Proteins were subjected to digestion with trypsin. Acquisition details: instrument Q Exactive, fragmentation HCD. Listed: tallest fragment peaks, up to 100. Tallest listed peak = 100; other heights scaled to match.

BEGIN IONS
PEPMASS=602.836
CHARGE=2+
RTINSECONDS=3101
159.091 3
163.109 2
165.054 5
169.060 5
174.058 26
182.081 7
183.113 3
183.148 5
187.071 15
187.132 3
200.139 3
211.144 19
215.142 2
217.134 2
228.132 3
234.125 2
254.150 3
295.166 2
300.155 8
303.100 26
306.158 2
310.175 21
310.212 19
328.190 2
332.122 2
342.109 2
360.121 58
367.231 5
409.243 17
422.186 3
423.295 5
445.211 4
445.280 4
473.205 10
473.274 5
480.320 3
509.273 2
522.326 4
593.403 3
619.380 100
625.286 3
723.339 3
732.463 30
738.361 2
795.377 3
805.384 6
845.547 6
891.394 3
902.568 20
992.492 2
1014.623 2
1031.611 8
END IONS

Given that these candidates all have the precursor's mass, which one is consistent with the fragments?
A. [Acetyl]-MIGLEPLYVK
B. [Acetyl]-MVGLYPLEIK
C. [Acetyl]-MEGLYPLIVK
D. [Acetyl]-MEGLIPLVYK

Best fit: D

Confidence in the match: 99%
Peaks accounted for:
  619.380 y5
  360.121 b3
  732.463 y6
  303.100 b2
  174.058 b1
  310.175 y2
  902.568 y8
  310.212 internal PLV
  211.144 internal IP
  409.243 y3
  187.071 internal EG
  473.205 b4
  1031.611 y9
  300.155 internal EGL
  845.547 y7
  183.148 internal IP-CO
  423.295 internal IPLV
  473.274 internal PLVY
  169.060 internal EG-H2O
  522.326 y4
  445.211 a4
  342.109 b3-H2O
  332.122 a3